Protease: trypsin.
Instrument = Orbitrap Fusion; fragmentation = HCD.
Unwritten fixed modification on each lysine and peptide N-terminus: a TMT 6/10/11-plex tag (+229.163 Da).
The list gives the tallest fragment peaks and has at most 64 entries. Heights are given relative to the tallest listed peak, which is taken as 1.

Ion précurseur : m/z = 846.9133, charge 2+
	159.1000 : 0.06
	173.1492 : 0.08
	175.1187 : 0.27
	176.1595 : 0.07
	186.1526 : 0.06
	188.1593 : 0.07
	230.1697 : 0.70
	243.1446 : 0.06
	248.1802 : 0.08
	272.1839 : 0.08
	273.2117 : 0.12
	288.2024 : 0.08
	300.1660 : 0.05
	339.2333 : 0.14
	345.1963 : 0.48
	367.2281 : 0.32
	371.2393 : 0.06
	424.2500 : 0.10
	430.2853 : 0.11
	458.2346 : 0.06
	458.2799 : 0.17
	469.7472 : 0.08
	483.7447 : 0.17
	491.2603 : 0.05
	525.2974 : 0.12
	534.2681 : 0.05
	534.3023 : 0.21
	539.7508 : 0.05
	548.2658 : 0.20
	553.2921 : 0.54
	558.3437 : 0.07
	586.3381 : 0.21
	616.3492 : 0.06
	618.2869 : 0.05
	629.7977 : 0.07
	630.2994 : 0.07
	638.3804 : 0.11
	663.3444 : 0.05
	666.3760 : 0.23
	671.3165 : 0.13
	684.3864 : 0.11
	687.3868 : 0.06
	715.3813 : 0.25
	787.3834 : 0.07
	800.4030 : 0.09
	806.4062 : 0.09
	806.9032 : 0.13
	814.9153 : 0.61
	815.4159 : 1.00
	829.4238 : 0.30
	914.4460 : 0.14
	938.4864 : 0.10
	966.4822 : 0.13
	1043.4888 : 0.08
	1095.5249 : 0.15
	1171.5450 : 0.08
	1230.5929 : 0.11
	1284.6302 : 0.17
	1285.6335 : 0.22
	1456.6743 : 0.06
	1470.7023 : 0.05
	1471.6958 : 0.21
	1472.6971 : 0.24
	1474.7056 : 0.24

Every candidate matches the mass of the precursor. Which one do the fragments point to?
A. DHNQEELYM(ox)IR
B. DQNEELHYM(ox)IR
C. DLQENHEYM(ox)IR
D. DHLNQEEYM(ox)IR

It is C, DLQENHEYM(ox)IR.

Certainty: high
Annotation:
- 175.1187: y1
- 230.1697: whole tag
- 288.2024: y2
- 345.1963: b1
- 371.2393: y3-CH4SO
- 430.2853: a2
- 458.2799: b2
- 483.7447: b6++
- 534.3023: y4-CH4SO
- 539.7508: b7-NH3++
- 548.2658: b7++
- 558.3437: a3
- 586.3381: b3
- 629.7977: b8++
- 630.2994: b8++ M+1
- 663.3444: y5-CH4SO
- 687.3868: a4
- 715.3813: b4
- 800.4030: y6-CH4SO
- 814.9153: prec-CH4SO++
- 815.4159: prec-CH4SO++ M+1
- 829.4238: b5
- 914.4460: y7-CH4SO
- 938.4864: a6
- 966.4822: b6
- 1043.4888: y8-CH4SO
- 1095.5249: b7
- 1171.5450: y9-CH4SO
- 1284.6302: y10-CH4SO
- 1285.6335: y10-CH4SO M+1